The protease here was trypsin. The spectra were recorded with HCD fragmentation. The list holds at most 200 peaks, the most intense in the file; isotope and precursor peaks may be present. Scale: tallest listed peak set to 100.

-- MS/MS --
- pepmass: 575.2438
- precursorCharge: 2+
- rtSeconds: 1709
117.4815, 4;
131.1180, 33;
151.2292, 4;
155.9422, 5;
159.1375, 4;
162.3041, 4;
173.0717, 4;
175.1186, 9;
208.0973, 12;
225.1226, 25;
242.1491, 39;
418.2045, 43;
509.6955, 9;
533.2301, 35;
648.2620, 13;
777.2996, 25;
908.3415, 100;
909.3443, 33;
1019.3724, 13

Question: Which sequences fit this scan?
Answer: LQMQ[Deamidated]DDNER
Certainty: 99%

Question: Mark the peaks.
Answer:
175.1186  y(1)
225.1226  b(2)-NH3
242.1491  b(2)
418.2045  y(3)
509.6955  y(8)-H2O++
533.2301  y(4)
648.2620  y(5)
777.2996  y(6)
908.3415  y(7)
909.3443  y(7) M+1
1019.3724  y(8)-NH3

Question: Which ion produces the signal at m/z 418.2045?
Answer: The signal at m/z 418.2045 corresponds to y(3), namely the last 3 residues (NER), charge 1+.

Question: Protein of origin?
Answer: Ras association domain-containing protein 2 (RASSF2, P50749), residues 68 to 76.

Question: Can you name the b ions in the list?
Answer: b2.